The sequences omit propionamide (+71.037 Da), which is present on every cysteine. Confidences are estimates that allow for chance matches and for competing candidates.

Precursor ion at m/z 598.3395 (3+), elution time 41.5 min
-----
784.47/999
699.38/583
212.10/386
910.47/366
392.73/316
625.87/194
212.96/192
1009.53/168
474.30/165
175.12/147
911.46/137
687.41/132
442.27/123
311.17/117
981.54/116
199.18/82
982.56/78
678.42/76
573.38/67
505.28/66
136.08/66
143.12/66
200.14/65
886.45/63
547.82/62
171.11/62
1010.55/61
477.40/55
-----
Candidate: RVAVSADPNVPNVVVTR [probable, 90%]
Modified residues: none
Monoisotopic mass: 1791.9955 Da
Error: +0.6 ppm
Neutral mass: 1791.997 Da
Termini: one end was not made by the enzyme
Residues whose order the peaks leave open: R1-D7, P8-N9, V14-T16
Explained peaks:
-----
784.47/999 "y7"
699.38/583 "b7"
212.10/386 "int PN"
910.47/366 "b9"
392.73/316 "y7++"
625.87/194 "?"
212.96/192 "?"
1009.53/168 "b10"
474.30/165 "y4"
175.12/147 "y1"
911.46/137 "?"
687.41/132 "y6"
442.27/123 "y8++"
311.17/117 "int PNV"
981.54/116 "?"
199.18/82 "?"
982.56/78 "?"
678.42/76 "?"
573.38/67 "y5"
505.28/66 "b10++"
136.08/66 "?"
143.12/66 "int VA-CO"
200.14/65 "?"
886.45/63 "?"
547.82/62 "y10++"
171.11/62 "int VA"
1010.55/61 "?"
477.40/55 "?"
-----

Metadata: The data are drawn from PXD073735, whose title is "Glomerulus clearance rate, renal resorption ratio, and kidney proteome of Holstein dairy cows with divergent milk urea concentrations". The sample material stems from Bos taurus. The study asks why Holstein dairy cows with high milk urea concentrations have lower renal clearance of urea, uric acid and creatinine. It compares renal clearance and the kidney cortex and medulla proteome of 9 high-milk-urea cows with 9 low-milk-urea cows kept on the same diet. Recorded for this sample: strain: German Holstein; material: kidney cortex and medulla; medium: total mixed ration, 15% crude protein. Peptides were produced with trypsin as the protease. Which instrument? Q Exactive HF.